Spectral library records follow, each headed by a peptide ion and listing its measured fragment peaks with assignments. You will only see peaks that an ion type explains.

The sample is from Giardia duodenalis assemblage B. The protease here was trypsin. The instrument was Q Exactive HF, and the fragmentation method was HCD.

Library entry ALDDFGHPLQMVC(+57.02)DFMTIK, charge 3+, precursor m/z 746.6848
BEGIN PEAKS
157.1335 (100.0) [a2+]
167.0930 (5.7) [int(GH-CO)]
185.1284 (35.1) [b2+]
195.0874 (6.2) [int(GH)]
201.1233 (2.9) [int(LD-CO)]
229.1183 (5.3) [int(LD)]
242.1496 (3.3) [int(LQ)]
260.1977 (7.4) [y2+]
276.0650 (4.7) [int(C(+57.02)D)]
300.1542 (5.9) [b3+]
339.2032 (4.9) [int(PLQ)]
342.1560 (6.6) [int(FGH)]
361.2445 (11.2) [y3+]
415.1803 (2.8) [b4+]
423.1310 (5.7) [int(C(+57.02)DF)]
457.1825 (4.9) [int(DFGH)]
492.2816 (4.2) [y4+]
639.3510 (12.0) [y5+]
728.3362 (3.0) [a7+]
754.3790 (9.6) [y6+]
756.3296 (7.0) [b7+]
912.4308 (3.3) [y15++]
914.4093 (27.5) [y7+]
966.4595 (3.3) [b9+]
1013.4686 (12.1) [y8+]
1027.4530 (7.4) [y17++]
1094.5250 (10.5) [b10+]
1144.5164 (10.6) [y9+]
1225.5729 (5.8) [b11+]
1255.5382 (3.3) [y10-NH3+]
1272.5592 (4.6) [y10+]
1385.6516 (3.1) [y11+]
1465.6680 (2.9) [y12-NH3+]
1482.7159 (28.1) [y12+]
END PEAKS
Confidence: 99%

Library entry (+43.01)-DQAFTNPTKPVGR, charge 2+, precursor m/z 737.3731
BEGIN PEAKS
120.0808 (11.3) [imm. F]
159.0401 (8.4) [b1+]
175.1187 (25.2) [y1+]
216.0987 (5.1) [int(TN)]
232.1400 (10.8) [y2+]
270.0714 (6.5) [b2-NH3+]
287.0981 (69.5) [b2+]
327.2028 (15.1) [int(PTK)]
340.1253 (5.4) [b3-H2O+]
341.1090 (9.2) [b3-NH3+]
358.1352 (100.0) [b3+]
377.7312 (7.4) [y7++]
428.2613 (75.5) [y4+]
485.2759 (7.5) [y9++]
505.2010 (17.0) [b4+]
556.3547 (7.7) [y5+]
558.8115 (9.3) [y10++]
588.2415 (7.2) [b5-H2O+]
594.3289 (11.1) [y11++]
606.2446 (11.0) [b5+]
649.8499 (5.0) [y12-NH3++]
657.4010 (4.8) [y6+]
658.3574 (8.7) [y12++]
728.3740 (5.8) [precursor-H2O++]
728.8607 (11.8) [precursor-NH3++]
754.4566 (82.5) [y7+]
851.4739 (9.0) [y8-NH3+]
868.4984 (34.6) [y8+]
952.5129 (12.2) [y9-NH3+]
969.5488 (49.9) [y9+]
1099.5840 (6.9) [y10-NH3+]
1116.6183 (33.2) [y10+]
1187.6453 (10.9) [y11+]
END PEAKS
Confidence: 85%

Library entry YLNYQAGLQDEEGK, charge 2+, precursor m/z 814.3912
BEGIN PEAKS
129.1026 (45.7) [y1-H2O+]
130.0861 (14.2) [y1-NH3+]
136.0758 (100.0) [imm. Y]
147.1129 (21.4) [y1+]
204.1336 (20.3) [y2+]
249.1600 (85.1) [a2+]
277.1547 (43.2) [b2+]
299.1718 (16.4) [int(GLQ)]
315.1665 (14.2) [y3-H2O+]
374.1692 (14.8) [b3-NH3+]
391.1979 (44.3) [b3+]
462.2249 (12.0) [y4+]
554.2617 (11.5) [b4+]
577.2430 (15.7) [y5+]
705.3027 (13.0) [y6+]
875.4097 (56.8) [y8+]
946.4478 (80.0) [y9+]
1057.4838 (36.7) [y10-NH3+]
1074.4996 (19.3) [y10+]
1237.5646 (25.0) [y11+]
END PEAKS
Confidence: 90%

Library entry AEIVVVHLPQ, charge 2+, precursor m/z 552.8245
BEGIN PEAKS
84.0450 (6.2) [imm. E-H2O]
86.0970 (100.0) [imm. L/I]
101.0715 (3.3) [imm. Q]
102.0553 (9.9) [imm. E]
110.0716 (16.5) [imm. H]
129.0659 (6.5) [y1-H2O+]
147.0762 (4.4) [y1+]
173.0920 (23.4) [a2+]
185.1647 (14.3) [int(IV-CO)]
201.0868 (42.5) [b2+]
213.1596 (8.6) [int(IV)]
223.1555 (2.7) [int(HL-CO)]
237.1360 (4.3) [int(VH)]
244.1290 (23.7) [y2+]
251.1490 (5.2) [int(HL)]
314.1703 (14.5) [b3+]
336.2023 (12.4) [int(VVH)]
350.2199 (8.3) [int(VHL)]
357.2151 (4.8) [y3+]
413.2431 (4.2) [b4+]
435.2713 (7.0) [int(VVVH)]
449.2859 (18.9) [int(VVHL)]
494.2703 (4.7) [y4+]
593.3420 (3.3) [y5+]
692.4131 (6.1) [y6+]
791.4795 (5.2) [y7+]
END PEAKS
Confidence: 99%